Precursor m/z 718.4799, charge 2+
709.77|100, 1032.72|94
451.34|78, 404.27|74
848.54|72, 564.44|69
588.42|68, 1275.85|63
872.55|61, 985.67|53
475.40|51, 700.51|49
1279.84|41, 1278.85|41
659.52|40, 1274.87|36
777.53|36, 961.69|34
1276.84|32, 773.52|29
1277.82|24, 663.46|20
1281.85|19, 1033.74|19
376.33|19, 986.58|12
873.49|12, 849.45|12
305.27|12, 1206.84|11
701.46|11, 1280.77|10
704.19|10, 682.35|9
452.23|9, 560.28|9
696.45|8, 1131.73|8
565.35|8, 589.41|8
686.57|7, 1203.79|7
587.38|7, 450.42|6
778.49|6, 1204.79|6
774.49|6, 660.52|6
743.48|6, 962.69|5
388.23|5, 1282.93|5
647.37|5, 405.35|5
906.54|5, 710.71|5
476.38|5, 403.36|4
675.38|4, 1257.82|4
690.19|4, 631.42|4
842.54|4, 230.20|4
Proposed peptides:
- [+304.2071]-VAIANVLK[+304.2071]	99%
Calculated monoisotopic mass: 1434.9419 Da | Precursor mass error: +2.3 ppm | Measured neutral mass: 1434.945 Da | Residues the ladder does not order: none
Ions assigned: 376.33 is a1; 404.27 is b1; 405.35 is b1 iso1; 451.34 is y1; 452.23 is y1 iso1; 475.40 is b2; 476.38 is b2 iso1; 564.44 is y2; 565.35 is y2 iso1; 588.42 is b3; 589.41 is b3 iso1; 631.42 is a4; 659.52 is b4; 660.52 is b4 iso1; 663.46 is y3; 709.77 is precursor-H2O++; 773.52 is b5; 774.49 is b5 iso1; 777.53 is y4; 778.49 is y4 iso1; 848.54 is y5; 849.45 is y5 iso1; 872.55 is b6; 873.49 is b6 iso1; 961.69 is y6; 962.69 is y6 iso1; 985.67 is b7; 986.58 is b7 iso1; 1032.72 is y7; 1033.74 is y7 iso1

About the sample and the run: The sample was digested using trypsin. The fragmentation method was CID, and the measurements were made on Orbitrap Fusion Lumos. Low-resolution MS/MS; allow 0.5 m/z on fragment masses.